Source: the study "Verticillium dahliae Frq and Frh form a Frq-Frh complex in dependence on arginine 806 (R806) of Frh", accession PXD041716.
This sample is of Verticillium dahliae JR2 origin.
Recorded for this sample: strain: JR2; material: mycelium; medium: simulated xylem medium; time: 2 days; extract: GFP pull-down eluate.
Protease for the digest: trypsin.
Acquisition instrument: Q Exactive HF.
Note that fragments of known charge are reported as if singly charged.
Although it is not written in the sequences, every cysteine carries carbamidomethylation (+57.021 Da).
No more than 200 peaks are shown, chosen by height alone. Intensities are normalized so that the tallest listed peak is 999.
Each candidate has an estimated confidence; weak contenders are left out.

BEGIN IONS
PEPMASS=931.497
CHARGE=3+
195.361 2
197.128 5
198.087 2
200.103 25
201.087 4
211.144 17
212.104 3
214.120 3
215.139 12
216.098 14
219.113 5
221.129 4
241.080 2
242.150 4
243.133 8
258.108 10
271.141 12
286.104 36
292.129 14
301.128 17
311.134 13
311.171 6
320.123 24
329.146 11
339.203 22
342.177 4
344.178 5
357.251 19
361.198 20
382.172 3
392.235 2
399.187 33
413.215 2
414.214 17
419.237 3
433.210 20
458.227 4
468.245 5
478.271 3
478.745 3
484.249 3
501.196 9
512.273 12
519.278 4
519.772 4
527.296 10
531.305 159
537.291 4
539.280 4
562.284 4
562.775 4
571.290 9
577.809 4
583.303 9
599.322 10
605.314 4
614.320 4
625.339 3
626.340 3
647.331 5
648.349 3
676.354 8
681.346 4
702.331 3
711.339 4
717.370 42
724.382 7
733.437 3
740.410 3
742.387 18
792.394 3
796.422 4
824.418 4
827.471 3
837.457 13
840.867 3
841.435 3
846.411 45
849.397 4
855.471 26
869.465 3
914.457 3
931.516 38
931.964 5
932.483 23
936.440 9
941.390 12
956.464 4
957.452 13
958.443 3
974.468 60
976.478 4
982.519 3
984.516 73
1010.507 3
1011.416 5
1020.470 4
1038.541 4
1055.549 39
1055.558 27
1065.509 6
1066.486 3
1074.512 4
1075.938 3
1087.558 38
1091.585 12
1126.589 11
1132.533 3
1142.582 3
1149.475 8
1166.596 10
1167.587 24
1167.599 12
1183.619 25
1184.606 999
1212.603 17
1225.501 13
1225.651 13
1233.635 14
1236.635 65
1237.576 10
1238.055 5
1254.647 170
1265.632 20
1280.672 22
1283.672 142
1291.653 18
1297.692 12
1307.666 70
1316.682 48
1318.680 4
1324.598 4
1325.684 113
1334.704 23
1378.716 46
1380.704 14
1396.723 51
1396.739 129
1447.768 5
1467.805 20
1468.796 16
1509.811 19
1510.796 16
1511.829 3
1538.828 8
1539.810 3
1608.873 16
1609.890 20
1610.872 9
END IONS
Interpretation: YHLLNTLEAQAAALVPLQEADGLWR
Estimated probability: 99%
Calculated monoisotopic mass: 2791.4657 Da; Matched intensity: 78%; Backbone bonds with an ion: 19 of 24; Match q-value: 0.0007; Protein: Glycosyl hydrolase family 88 (BJF96_g5339, A0A2J8CZY3); Protein's organism: Verticillium dahliae; Measured neutral mass: 2791.469 Da
Peak assignments: 1184.606 (y10) | 1254.647 (b11) | 531.305 (y4) | 1283.672 (y11) | 1396.739 (precursor²⁺) | 1325.684 (b12) | 984.516 (b8) | 1307.666 (b12-H2O) | 1236.635 (b11-H2O) | 974.468 (y8) | 1396.723 (b13) | 1378.716 (b13-H2O) | 846.411 (y7) | 717.370 (y6) | 1055.549 (b9) | 1087.558 (y9) | 855.471 (b7) | 200.103 (internal-AQ) | 1183.619 (b10) | 1167.587 (y10-NH3) | 339.203 (internal-PLQ) | 361.198 (y2) | 1467.805 (y13) | 1509.811 (b14) | 742.387 (b6) | 301.128 (b2) | 414.214 (b3) | 211.144 (internal-PL) | 1608.873 (b15) | 1468.796 (y13 iso1) | 216.098 (internal-NT) | 957.452 (y8-NH3) | 837.457 (b7-H2O) | 311.134 (internal-EAQ-H2O) | 215.139 (internal-TL) | 1167.599 (b10-NH3 iso1) | 271.141 (internal-AQA) | 1297.692 (a12) | 329.146 (internal-EAQ) | 258.108 (internal-QE) | 527.296 (b4) | 1166.596 (b10-NH3) | 583.303 (b10-H2O²⁺) | 1538.828 (y14) | 243.133 (internal-LE) | 724.382 (b6-H2O) | 468.245 (internal-PLQE) | 197.128 (internal-VP) | 242.150 (internal-LQ) | 539.280 (internal-PLQEA) | 458.227 (internal-NTLE) | 956.464 (y8-H2O) | 519.772 (b9-NH3²⁺) | 796.422 (b15-NH3²⁺) | 342.177 (internal-AQAA) | 201.087 (internal-EA) | 519.278 (b9-H2O²⁺) | 214.120 (internal-AAA) | 484.249 (b8-NH3²⁺) | 869.465 (y16²⁺) | 419.237 (b7-H2O²⁺) | 198.087 (internal-NT-H2O)